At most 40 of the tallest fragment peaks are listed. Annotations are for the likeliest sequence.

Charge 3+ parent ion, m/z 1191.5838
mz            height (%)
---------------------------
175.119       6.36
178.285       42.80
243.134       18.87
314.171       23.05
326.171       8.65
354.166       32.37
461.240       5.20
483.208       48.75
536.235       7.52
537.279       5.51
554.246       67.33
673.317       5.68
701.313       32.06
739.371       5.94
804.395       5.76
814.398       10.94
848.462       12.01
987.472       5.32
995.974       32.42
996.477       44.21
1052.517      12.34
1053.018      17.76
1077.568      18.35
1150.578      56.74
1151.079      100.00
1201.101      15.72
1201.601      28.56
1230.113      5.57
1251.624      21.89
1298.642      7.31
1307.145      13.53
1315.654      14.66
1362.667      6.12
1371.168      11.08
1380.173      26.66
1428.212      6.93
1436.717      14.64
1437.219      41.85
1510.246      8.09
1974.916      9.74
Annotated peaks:
| m/z | ion |
|---|---|
| 175.119 | y(1)+ |
| 243.134 | internal EL |
| 314.171 | internal LEA |
| 326.171 | a(3)+ |
| 354.166 | b(3)+ |
| 461.240 | internal LEAF |
| 483.208 | b(4)+ |
| 536.235 | b(5)-H2O+ |
| 537.279 | y(4)+ |
| 554.246 | b(5)+ |
| 673.317 | a(6)+ |
| 701.313 | b(6)+ |
| 739.371 | y(12)++ |
| 814.398 | b(7)+ |
| 848.462 | y(7)+ |
| 995.974 | y(17)++ |
| 996.477 | y(17)++ 13C |
| 1052.517 | y(18)++ |
| 1053.018 | y(18)++ 13C |
| 1077.568 | y(9)+ |
| 1150.578 | y(20)++ |
| 1151.079 | y(20)++ 13C |
| 1201.101 | y(21)++ |
| 1201.601 | y(21)++ 13C |
| 1251.624 | y(22)++ |
| 1307.145 | y(23)-NH3++ |
| 1315.654 | y(23)++ |
| 1371.168 | y(24)-H2O++ |
| 1380.173 | y(24)++ |
| 1428.212 | y(25)-NH3++ |
| 1436.717 | y(25)++ |
| 1437.219 | y(25)++ 13C |
| 1510.246 | y(26)++ |
Peptide: [Gln->pyro-Glu]-QELEAFIEQTTPVLPASEEERDTQPTLSFQR, very high
Modifications: cyclisation to pyroglutamate on the N-terminus | Elemental formula: C156H242N40O56 | Monoisotopic mass: 3571.7318 Da | Mass error: -0.6 ppm | Explained intensity: 90% | Bond coverage: 16 of 30 | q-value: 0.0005 | Species: Escherichia coli | Measured neutral mass: 3571.730 Da | Residues whose order the peaks leave open: Q1-L3, P12-V13, P15-E19, E20-D22, T23-Q24, P25-L27, S28-Q30

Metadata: The material is from Escherichia coli. Recorded for this sample: run type: fraction series; strain: K12; material: affinity pull-down eluate from cell lysate; genotype: SPA-tagged yacL; treatment: anti-FLAG pull-down, bait YacL; extract: sulfo-SDA crosslinked tryptic peptides, peptide size exclusion fraction; fraction: SEC fraction 06. Protein digestion was performed with trypsin. Measured on Orbitrap Fusion Lumos.